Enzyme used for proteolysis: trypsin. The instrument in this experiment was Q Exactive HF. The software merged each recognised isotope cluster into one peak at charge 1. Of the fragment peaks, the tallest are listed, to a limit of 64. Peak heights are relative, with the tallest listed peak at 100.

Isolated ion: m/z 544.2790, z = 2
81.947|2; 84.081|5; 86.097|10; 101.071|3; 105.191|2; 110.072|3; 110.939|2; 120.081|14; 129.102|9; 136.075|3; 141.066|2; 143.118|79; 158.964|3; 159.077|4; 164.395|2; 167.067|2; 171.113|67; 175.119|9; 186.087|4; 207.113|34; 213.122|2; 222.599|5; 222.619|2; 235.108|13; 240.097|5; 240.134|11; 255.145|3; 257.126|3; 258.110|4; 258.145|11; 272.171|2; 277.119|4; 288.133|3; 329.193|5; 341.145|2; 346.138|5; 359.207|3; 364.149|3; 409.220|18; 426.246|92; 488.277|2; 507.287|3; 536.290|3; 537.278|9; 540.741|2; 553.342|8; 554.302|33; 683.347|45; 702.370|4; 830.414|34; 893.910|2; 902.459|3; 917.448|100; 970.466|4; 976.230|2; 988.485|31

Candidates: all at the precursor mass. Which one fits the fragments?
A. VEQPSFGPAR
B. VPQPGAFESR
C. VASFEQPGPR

C. Matching b and y ions: 2 for A, 2 for B and 11 for C.

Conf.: near certain
Peak annotations: 101.07 (immonium Q) | 120.08 (immonium F) | 141.07 (AS-H2O internal) | 143.12 (a2) | 159.08 (AS internal) | 171.11 (b2) | 175.12 (y1) | 207.11 (SF-CO internal) | 235.11 (SF internal) | 240.10 (EQ-H2O internal) | 240.13 (b3-H2O) | 255.15 (y2-NH3) | 258.11 (EQ internal) | 258.15 (b3) | 272.17 (y2) | 277.12 (FE internal) | 329.19 (y3) | 346.14 (SFE-H2O internal) | 364.15 (SFE internal) | 409.22 (y4-NH3) | 426.25 (y4) | 537.28 (y5-NH3) | 554.30 (y5) | 683.35 (y6) | 830.41 (y7) | 917.45 (y8) | 970.47 (y9-H2O) | 988.49 (y9)